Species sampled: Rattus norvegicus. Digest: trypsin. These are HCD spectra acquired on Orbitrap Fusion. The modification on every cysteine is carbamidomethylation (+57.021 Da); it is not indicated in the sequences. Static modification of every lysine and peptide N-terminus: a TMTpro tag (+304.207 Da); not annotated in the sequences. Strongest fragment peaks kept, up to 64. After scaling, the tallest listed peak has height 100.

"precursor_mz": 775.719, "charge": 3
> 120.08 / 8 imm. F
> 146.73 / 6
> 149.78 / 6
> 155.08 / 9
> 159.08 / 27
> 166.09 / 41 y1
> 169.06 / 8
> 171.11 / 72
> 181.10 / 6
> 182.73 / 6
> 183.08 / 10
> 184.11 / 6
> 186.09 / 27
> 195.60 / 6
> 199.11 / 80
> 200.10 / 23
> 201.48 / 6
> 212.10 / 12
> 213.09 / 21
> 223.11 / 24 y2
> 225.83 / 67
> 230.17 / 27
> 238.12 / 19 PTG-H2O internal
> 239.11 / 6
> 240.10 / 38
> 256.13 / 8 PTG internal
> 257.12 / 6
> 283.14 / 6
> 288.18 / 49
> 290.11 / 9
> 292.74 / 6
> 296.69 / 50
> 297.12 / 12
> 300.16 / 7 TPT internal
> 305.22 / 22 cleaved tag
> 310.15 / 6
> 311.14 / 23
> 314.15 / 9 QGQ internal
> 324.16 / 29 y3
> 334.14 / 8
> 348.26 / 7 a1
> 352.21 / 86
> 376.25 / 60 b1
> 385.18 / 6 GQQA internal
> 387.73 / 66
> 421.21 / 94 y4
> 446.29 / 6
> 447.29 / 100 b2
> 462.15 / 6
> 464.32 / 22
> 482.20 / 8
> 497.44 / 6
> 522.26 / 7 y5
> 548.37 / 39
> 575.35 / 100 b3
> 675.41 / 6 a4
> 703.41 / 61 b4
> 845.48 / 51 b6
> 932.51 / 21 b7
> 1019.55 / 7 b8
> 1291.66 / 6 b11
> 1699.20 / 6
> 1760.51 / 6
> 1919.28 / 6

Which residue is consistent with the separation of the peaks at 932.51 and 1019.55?
Measured gap 87.04 versus residue mass 87.03: a match to serine (S).

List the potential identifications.
AAQQAASSSGQGQQAQTPTGF
Estimated probability: 99%

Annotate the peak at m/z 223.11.
The annotation at m/z 223.11 is y2, which stands for the last 2 residues (GF), charge 1+.

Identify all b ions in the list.
b1, b2, b3, b4, b6, b7, b8 and b11.

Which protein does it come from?
Casein kinase I isoform alpha (Csnk1a1, P97633), residues 305 to 325.

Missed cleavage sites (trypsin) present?
No.